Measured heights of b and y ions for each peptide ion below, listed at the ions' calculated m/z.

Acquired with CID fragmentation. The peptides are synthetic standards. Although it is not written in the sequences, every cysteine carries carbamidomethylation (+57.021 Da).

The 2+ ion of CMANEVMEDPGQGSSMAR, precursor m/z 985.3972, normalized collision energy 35
292.0784	2	b2
363.1155	2	b3
377.1966	2	y3
464.2286	3	y4
477.1584	3	b4
503.2245	1	y10++
551.2606	4	y5
606.2010	6	b5
608.2820	15	y6
633.2661	2	y12++
705.2695	11	b6
736.3406	3	y7
747.3216	2	y14++
793.3621	5	y8
804.3431	4	y15++
836.3099	6	b7
890.4149	100	y9
905.3818	4	y17++
965.3525	15	b8
1005.4418	31	y10
1080.3795	40	b9
1134.4844	18	y11
1177.4323	1	b10
1234.4537	2	b11
1265.5249	32	y12
1362.5123	7	b12
1364.5933	17	y13
1419.5337	1	b13
1493.6359	3	y14
1506.5658	1	b14
1593.5978	2	b15
1607.6788	4	y15
1678.7159	1	y16
1724.6383	2	b16
1795.6754	3	b17

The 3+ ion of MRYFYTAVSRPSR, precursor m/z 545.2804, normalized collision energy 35
175.1190	14	y1
180.1055	1	y3++
226.1097	2	b3++
258.1561	10	y4++
262.1510	5	y2
288.1489	42	b2
301.6721	4	y5++
351.2063	3	y6++
359.2037	34	y3
381.1756	2	b5++
386.7249	8	y7++
431.6995	7	b6++
437.2487	12	y8++
451.2122	5	b3
467.2180	7	b7++
515.3049	8	y4
516.7522	14	b8++
518.7803	20	y9++
560.2682	6	b9++
592.3146	31	y10++
598.2806	15	b4
602.3369	6	y5
638.3188	16	b10++
673.8462	100	y11++
686.8452	4	b11++
701.4053	5	y6
730.3612	33	b12++
751.8968	2	y12++
761.3439	16	b5
772.4424	3	y7
862.3916	12	b6
873.4901	2	y8
933.4287	29	b7
1032.4972	5	b8
1036.5535	1	y9
1119.5292	1	b9
1183.6218	1	y10
1346.6852	1	y11

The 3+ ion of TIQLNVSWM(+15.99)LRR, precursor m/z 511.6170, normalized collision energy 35
166.1137	1	y2++
175.1190	1	y1
215.1390	6	b2
296.1734	1	y4++
331.2201	1	y2
343.1976	1	b3
389.2130	1	y5++
432.7291	2	y6++
444.3041	1	y3
456.2816	1	b4
482.2633	1	y7++
539.2847	4	y8++
570.3246	1	b5
591.3395	1	y4
595.8268	13	y9++
659.8561	100	y10++
669.3930	1	b6
679.8661	1	b11++
716.3981	1	y11++
756.4250	1	b7
777.4188	1	y5
864.4509	1	y6
1077.5623	1	y8
1202.6238	1	b10
1318.7048	1	y10

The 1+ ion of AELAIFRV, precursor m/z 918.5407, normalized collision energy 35
274.1874	1	y2
314.1711	6	b3
385.2082	11	b4
421.2558	2	y3
498.2922	5	b5
534.3398	2	y4
605.3770	3	y5
645.3607	3	b6
718.4610	100	y6
801.4617	25	b7
847.5036	1	y7

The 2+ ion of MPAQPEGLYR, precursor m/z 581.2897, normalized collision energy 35
175.1190	1	y1
229.1005	4	b2
300.1376	9	b3
338.1823	3	y2
367.6952	4	y6++
428.1962	27	b4
451.2664	1	y3
467.2431	3	y8++
508.2878	9	y4
515.7695	42	y9++
525.2490	2	b5
637.3304	5	y5
654.2916	4	b6
711.3130	1	b7
734.3832	100	y6
824.3971	2	b8
862.4418	12	y7
933.4789	15	y8
987.4604	4	b9
1030.5316	10	y9

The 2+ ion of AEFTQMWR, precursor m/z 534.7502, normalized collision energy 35
175.1190	9	y1
201.0870	28	b2
310.6523	1	y4++
348.1554	12	b3
361.1761	39	y5++
361.1983	39	y2
434.7104	72	y6++
449.2031	13	b4
492.2387	33	y3
499.2317	4	y7++
577.2617	16	b5
620.2973	27	y4
708.3021	26	b6
721.3450	43	y5
868.4134	100	y6
894.3815	17	b7
997.4560	1	y7

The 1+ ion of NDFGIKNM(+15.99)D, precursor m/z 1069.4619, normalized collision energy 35
377.1456	5	b3
395.1231	6	y3
434.1670	9	b4
523.2181	33	y4
547.2511	28	b5
636.3021	6	y5
675.3461	7	b6
693.3236	19	y6
789.3890	21	b7
840.3920	100	y7
936.4244	21	b8
955.4189	7	y8

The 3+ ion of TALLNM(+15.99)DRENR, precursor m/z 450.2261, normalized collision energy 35
145.0846	5	y2++
173.0921	9	b2
175.1190	1	y1
209.6059	1	y3++
286.1761	4	b3
287.6564	1	y4++
289.1619	1	y2
345.1699	1	y5++
399.2602	2	b4
418.2045	1	y3
418.6876	1	y6++
466.2369	1	b8++
475.7091	12	y7++
513.3031	1	b5
530.7582	1	b9++
532.2511	21	y8++
574.3056	1	y4
587.7797	1	b10++
588.7932	100	y9++
624.3117	5	y10++
660.3385	1	b6
689.3325	1	y5
775.3655	1	b7

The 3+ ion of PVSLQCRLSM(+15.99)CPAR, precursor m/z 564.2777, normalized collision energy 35
172.1080	1	y3++
175.1190	1	y1
197.1284	4	b2
246.1561	1	y2
252.1234	1	y4++
284.1605	2	b3
325.6411	1	y5++
343.2088	1	y3
369.1571	1	y6++
397.2445	1	b4
421.2211	1	b7++
477.7631	1	b8++
503.2395	2	y4
503.7497	2	y8++
521.2791	2	b9++
525.3031	2	b5
583.7650	5	y9++
594.7968	1	b10++
647.7943	9	y10++
650.2749	1	y5
674.8121	1	b11++
685.3338	1	b6
704.3363	7	y11++
723.3386	1	b12++
737.3069	1	y6
747.8524	100	y12++
758.8571	1	b13++
797.3865	11	y13++
841.4349	1	b7
850.3910	1	y7
954.5189	1	b8
1006.4921	1	y8
1041.5510	1	b9
1188.5864	1	b10

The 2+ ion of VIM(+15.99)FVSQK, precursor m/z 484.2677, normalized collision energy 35
147.1128	1	y1
213.1598	20	b2
231.1396	1	y4++
275.1714	2	y2
360.1952	28	b3
362.2034	27	y3
378.1915	15	y6++
434.7335	19	y7++
461.2718	9	y4
507.2636	6	b4
606.3320	18	b5
608.3402	47	y5
693.3640	3	b6
755.3756	100	y6
821.4226	4	b7
868.4597	3	y7

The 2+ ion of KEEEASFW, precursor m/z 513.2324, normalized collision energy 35
205.0972	60	y1
258.1448	1	b2
294.1372	1	b5++
337.6532	1	b6++
352.1656	41	y2
387.1874	5	b3
411.1874	1	b7++
439.1976	20	y3
510.2347	1	y4
516.2300	4	b4
587.2672	38	b5
639.2773	8	y5
674.2991	41	b6
768.3199	3	y6
821.3676	100	b7
897.3625	1	y7

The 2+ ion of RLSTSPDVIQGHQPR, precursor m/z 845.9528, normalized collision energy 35
270.1924	2	b2
272.1717	5	y2
357.2245	13	b3
379.1956	1	b7++
400.2303	4	y3
428.7298	1	b8++
458.2722	5	b4
485.2718	3	b9++
525.2780	1	y9++
537.2892	7	y4
545.3042	9	b5
549.3011	3	b10++
573.8044	1	y10++
594.3107	13	y5
617.3204	3	y11++
642.3569	4	b6
646.3413	7	b12++
710.3706	10	b13++
711.3602	6	y13++
722.3693	5	y6
757.3839	100	b7
767.9023	4	y14++
835.4533	6	y7
856.4523	1	b8
934.5217	91	y8
969.5364	4	b9
1049.5487	3	y9
1097.5950	10	b10
1146.6014	11	y10
1154.6165	8	b11
1233.6334	6	y11
1291.6753	5	b12
1334.6812	3	y12
1419.7339	10	b13
1421.7131	6	y13
1516.7866	2	b14
1534.7972	6	y14